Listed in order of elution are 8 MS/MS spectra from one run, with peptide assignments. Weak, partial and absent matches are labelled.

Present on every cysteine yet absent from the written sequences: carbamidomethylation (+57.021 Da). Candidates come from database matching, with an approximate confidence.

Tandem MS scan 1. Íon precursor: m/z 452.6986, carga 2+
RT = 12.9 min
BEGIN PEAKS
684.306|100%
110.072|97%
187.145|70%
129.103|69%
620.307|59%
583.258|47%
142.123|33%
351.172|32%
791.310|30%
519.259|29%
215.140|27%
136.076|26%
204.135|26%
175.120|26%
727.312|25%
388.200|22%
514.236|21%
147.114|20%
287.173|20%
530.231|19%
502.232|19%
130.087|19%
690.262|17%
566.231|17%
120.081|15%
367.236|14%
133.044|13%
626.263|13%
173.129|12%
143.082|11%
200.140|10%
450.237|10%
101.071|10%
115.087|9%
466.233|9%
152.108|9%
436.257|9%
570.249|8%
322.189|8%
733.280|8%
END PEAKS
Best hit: ITCYM[+31.9898]GK
Estimated confidence: 90%
Theoretical neutral mass: 903.3830 Da | Mass error: -0.4 ppm | Backbone bonds with an ion: 5 of 6 | Residues the ladder does not order: Y4-M5
Interpreted peaks:
147.114 y1
204.135 y2
530.231 y4
690.262 y5
791.310 y6
215.140 b2
129.103 y1-H2O
130.087 y1-NH3
187.145 a2
133.044 C(cam) immonium
136.076 Y immonium

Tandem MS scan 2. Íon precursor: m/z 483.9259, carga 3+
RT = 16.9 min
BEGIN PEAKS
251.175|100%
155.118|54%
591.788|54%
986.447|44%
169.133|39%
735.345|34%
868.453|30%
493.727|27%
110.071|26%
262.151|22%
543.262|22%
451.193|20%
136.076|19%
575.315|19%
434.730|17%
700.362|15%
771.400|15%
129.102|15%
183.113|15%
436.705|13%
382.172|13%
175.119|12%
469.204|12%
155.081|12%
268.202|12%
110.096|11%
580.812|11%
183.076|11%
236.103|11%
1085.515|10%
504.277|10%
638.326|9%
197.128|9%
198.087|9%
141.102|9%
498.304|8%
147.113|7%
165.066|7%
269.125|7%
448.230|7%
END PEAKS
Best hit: [+26.0157]-LKPVGGHCALESR
Estimated confidence: 85%
Could also be: something else, 15%
Theoretical neutral mass: 1448.7558 Da | Mass error: +0.0 ppm | Backbone bonds with an ion: 9 of 12 | Residues the ladder does not order: L1-K2, L10-E11
Interpreted peaks:
175.119 y1
262.151 y2
504.277 y4
575.315 y5
735.345 y6
436.705 y7^2
986.447 y9
493.727 y9^2
1085.515 y10
543.262 y10^2
591.788 y11^2
268.202 b2
638.326 b12^2
251.175 b2-NH3
169.133 internal-PV-CO
197.128 internal-PV
448.230 internal-PVGGH
110.071 H immonium

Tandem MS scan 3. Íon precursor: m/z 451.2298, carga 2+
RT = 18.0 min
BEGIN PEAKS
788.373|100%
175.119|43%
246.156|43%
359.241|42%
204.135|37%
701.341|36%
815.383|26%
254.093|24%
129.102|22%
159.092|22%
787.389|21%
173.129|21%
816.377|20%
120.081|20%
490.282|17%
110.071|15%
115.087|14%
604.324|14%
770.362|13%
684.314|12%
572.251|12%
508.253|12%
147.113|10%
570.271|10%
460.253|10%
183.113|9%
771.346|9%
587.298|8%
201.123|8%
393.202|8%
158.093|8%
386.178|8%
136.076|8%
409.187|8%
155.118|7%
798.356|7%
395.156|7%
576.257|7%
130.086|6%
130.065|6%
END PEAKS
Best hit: LSN[-17.0265]NMLAR
Estimated confidence: 45%
Could also be: LSNN[-17.0265]MLAR, 25%; something else, 30%
The fragments leave the site open.
Interpreted peaks for the first candidate:
175.119 y1
246.156 y2
359.241 y3
490.282 y4
604.324 y5
701.341 y6
788.373 y7
201.123 b2
158.093 y1-NH3
587.298 y5-NH3
684.314 y6-NH3
770.362 y7-H2O
771.346 y7-NH3
386.178 y7-NH3^2
183.113 b2-H2O
395.156 b4-NH3
173.129 a2

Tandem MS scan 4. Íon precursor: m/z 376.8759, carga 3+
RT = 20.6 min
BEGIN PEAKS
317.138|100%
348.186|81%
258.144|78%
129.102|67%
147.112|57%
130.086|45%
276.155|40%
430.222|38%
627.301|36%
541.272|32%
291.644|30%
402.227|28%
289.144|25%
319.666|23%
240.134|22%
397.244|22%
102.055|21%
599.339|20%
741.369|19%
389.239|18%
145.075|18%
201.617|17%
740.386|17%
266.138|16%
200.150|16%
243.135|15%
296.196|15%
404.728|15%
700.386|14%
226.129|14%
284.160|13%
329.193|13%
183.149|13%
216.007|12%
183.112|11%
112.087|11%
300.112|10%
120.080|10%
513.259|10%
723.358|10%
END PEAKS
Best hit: RCLT[-18.0106]NLIEK
Estimated confidence: 90%
Theoretical neutral mass: 1127.6121 Da | Mass error: -5.5 ppm | Backbone bonds with an ion: 7 of 8 | Residues the ladder does not order: R1-C2
Interpreted peaks:
147.112 y1
276.155 y2
389.239 y3
317.138 b2
430.222 b3
513.259 b4
627.301 b5
740.386 b6
129.102 y1-H2O
130.086 y1-NH3
258.144 y2-H2O
599.339 y5-NH3
300.112 b2-NH3
723.358 b6-NH3
289.144 a2
402.227 a3
243.135 internal-IE
102.055 E immonium
112.087 R-NH3 immonium

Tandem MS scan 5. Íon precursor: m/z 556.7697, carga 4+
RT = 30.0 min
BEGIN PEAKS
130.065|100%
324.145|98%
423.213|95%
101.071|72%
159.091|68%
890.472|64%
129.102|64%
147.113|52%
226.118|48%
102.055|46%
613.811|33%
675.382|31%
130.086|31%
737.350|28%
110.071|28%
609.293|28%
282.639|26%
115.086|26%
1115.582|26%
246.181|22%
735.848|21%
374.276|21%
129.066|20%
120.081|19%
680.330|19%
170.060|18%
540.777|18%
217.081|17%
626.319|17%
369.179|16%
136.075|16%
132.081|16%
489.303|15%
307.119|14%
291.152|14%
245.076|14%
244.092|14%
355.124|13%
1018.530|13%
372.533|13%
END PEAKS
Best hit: WHVWQQDEPQSQWDKVK
Estimated confidence: 99%
Theoretical neutral mass: 2223.0498 Da | Mass error: -0.0 ppm | Backbone bonds with an ion: 13 of 16 | Specificity: one end was not made by the enzyme | Residues the ladder does not order: W1-H2, D7-E8, S11-Q12
Interpreted peaks:
147.113 y1
246.181 y2
374.276 y3
489.303 y4
675.382 y5
890.472 y7
1018.530 y8
1115.582 y9
372.533 y9^3
680.330 y11^2
324.145 b2
423.213 b3
609.293 b4
737.350 b5
369.179 b5^2
129.102 y1-H2O
130.086 y1-NH3
613.811 y10-H2O^2
735.848 y12-NH3^2
217.081 internal-DE-CO
226.118 internal-PQ
244.092 internal-QD
245.076 internal-DE
101.071 Q immonium
102.055 E immonium
110.071 H immonium
159.091 W immonium

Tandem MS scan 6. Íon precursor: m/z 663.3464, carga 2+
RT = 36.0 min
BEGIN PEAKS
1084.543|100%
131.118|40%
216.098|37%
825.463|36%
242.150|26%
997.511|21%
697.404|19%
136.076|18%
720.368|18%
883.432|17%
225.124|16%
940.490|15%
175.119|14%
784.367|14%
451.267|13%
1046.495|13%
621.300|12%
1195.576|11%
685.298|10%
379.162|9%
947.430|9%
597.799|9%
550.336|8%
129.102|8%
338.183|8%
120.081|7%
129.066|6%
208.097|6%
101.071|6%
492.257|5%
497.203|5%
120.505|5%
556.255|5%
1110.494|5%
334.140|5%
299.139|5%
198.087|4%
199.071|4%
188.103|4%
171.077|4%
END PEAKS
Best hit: LQSGN[+0.9840]QFVLYR
Estimated confidence: 99%
Theoretical neutral mass: 1324.6776 Da | Mass error: +0.5 ppm | Backbone bonds with an ion: 9 of 10 | Residues the ladder does not order: L1-Q2
Interpreted peaks:
175.119 y1
338.183 y2
451.267 y3
550.336 y4
697.404 y5
825.463 y6
940.490 y7
997.511 y8
1084.543 y9
242.150 b2
1195.576 y10-NH3
597.799 y10-H2O^2
225.124 b2-NH3
188.103 internal-QS-CO
198.087 internal-QS-H2O
216.098 internal-QS
101.071 Q immonium
120.081 F immonium
136.076 Y immonium

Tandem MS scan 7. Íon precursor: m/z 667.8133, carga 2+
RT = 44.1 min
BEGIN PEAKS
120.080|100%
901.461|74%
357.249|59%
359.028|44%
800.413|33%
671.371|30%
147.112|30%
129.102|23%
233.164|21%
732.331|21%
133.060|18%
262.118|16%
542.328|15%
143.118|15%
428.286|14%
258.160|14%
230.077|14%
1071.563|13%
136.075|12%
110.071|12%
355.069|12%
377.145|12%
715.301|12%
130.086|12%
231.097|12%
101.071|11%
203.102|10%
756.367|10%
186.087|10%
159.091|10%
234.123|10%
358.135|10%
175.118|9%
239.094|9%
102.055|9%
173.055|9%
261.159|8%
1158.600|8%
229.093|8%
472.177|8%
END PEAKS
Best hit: WVQDNIANFGGN
Estimated confidence: 60%
Could also be: something else, 40%
Interpreted peaks:
133.060 y1
756.367 b6
173.055 y2-NH3
229.093 y3-H2O
230.077 y3-NH3
377.145 y4-NH3
258.160 a2
262.118 internal-FGG
358.135 internal-QDN
101.071 Q immonium
120.080 F immonium
159.091 W immonium

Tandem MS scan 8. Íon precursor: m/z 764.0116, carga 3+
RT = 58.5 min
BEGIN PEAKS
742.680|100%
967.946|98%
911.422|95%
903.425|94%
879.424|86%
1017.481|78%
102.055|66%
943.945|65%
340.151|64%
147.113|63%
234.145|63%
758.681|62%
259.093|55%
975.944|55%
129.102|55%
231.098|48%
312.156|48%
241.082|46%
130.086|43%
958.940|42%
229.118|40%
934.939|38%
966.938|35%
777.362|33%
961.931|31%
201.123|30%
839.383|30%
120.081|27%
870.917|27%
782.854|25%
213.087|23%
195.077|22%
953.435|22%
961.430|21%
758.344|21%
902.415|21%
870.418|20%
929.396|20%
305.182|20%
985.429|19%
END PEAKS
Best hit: ATTVQWCAVSNSEEEKCLR with a sodium ion in place of a proton (+21.982 Da) (unlocalised)
Estimated confidence: 35%
Could also be: DQDNMQAELNRLQAENDASK, 20%; something else, 45%
The evidence is split between these peptides.
Interpreted peaks for the first candidate:
985.429 y7
1017.481 b9
758.344 prec-NH3^3
102.055 E immonium

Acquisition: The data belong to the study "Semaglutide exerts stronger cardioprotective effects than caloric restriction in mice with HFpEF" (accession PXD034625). organism=Mus musculus. Sample details: material: blood plasma. Protease used: trypsin. Ion dissociation was performed by HCD.